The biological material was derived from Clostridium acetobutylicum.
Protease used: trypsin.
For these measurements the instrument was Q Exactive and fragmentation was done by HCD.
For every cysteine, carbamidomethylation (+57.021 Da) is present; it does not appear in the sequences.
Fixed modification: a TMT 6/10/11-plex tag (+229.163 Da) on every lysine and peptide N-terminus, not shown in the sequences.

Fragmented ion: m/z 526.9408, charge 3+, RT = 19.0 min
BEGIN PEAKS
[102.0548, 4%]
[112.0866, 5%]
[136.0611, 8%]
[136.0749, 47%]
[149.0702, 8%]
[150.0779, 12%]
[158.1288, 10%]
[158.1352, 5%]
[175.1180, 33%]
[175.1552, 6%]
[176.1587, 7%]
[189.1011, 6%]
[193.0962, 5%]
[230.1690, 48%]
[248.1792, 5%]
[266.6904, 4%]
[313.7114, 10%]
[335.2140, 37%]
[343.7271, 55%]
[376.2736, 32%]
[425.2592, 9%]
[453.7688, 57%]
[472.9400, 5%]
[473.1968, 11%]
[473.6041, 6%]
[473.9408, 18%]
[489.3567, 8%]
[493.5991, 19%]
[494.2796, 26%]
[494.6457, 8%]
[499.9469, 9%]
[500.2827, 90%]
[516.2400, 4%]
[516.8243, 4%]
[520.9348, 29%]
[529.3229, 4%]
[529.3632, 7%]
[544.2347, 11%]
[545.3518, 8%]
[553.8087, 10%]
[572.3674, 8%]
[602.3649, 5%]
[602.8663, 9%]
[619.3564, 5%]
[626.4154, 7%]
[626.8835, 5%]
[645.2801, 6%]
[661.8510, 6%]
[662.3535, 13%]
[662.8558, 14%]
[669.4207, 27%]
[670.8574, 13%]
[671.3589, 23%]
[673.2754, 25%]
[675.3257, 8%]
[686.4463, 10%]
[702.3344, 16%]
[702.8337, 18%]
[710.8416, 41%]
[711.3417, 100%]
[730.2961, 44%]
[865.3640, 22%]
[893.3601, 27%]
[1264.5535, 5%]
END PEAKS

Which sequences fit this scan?
Y[Phospho]AEGYPGKR [firm, 99%]

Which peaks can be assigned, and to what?
453.7688: y6^2 | 343.7271: y4^2 | 230.1690: intact tag | 136.0749: imm. Y | 730.2961: b4 | 335.2140: y4-17^2 | 175.1180: y1 | 520.9348: precursor-18^3 | 669.4207: y4-17 | 893.3601: b5 | 494.2796: precursor-98^3 | 673.2754: b3 | 865.3640: a5 | 544.2347: b2 | 473.1968: b1 | 553.8087: y8^2 | 686.4463: y4 | 425.2592: y5^2 | 572.3674: y3-17 | 645.2801: a3 | 112.0866: imm. R-17 | 516.2400: a2 | 266.6904: y2^2 | 102.0548: imm. E

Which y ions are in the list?
y1, y2, y4, y5, y6 and y8.

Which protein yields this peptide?
Serine hydroxymethyltransferase (glyA, Q97GV1), residues 53 to 61.

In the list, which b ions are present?
b1, b2, b3, b4 and b5.